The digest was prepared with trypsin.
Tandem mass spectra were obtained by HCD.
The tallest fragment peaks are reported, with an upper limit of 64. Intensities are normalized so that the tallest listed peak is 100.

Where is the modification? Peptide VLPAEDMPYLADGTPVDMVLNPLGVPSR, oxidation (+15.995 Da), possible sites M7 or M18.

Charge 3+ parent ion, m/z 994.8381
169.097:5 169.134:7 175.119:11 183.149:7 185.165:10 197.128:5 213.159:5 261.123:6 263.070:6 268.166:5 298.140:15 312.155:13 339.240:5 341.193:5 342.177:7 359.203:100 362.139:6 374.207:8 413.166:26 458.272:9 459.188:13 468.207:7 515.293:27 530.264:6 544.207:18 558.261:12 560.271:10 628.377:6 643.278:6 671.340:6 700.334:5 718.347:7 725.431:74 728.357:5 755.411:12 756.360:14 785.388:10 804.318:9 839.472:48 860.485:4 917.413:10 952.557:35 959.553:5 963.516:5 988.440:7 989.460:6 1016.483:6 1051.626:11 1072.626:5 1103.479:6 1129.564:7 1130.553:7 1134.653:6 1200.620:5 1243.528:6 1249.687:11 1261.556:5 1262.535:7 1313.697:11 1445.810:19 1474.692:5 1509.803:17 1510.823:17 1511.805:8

The position is M18, as in VLPAEDMPYLADGTPVDM(ox)VLNPLGVPSR. The ion evidence from y14^2+ at 755.411, b7 at 756.360 and y14 at 1509.803 matches a modified M18 and not a modification on M7.

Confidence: firm
Interpreted peaks:
m/z 175.119: y1
m/z 359.203: y3
m/z 458.272: y4
m/z 515.293: y5
m/z 628.377: y6
m/z 725.431: y7
m/z 839.472: y8
m/z 952.557: y9
m/z 1051.626: y10
m/z 1313.697: y12
m/z 1509.803: y14
m/z 755.411: y14^2+
m/z 213.159: b2
m/z 756.360: b7
m/z 1016.483: b9
m/z 1129.564: b10
m/z 341.193: y3-H2O
m/z 342.177: y3-NH3
m/z 1249.687: y12-CH4SO
m/z 1445.810: y14-CH4SO
m/z 185.165: a2
m/z 169.097: internal PA
m/z 169.134: internal PV-CO
m/z 197.128: internal PV
m/z 261.123: internal PY
m/z 263.070: internal DM(ox)
m/z 268.166: internal PLG
m/z 298.140: internal PAE
m/z 312.155: internal PVD
m/z 362.139: internal VDM(ox)
m/z 374.207: internal PYL
m/z 413.166: internal PAED
m/z 459.188: internal PVDM(ox)
m/z 544.207: internal PAEDM
m/z 558.261: internal PVDM(ox)V
m/z 560.271: internal PYLAD
m/z 671.340: internal PVDM(ox)VL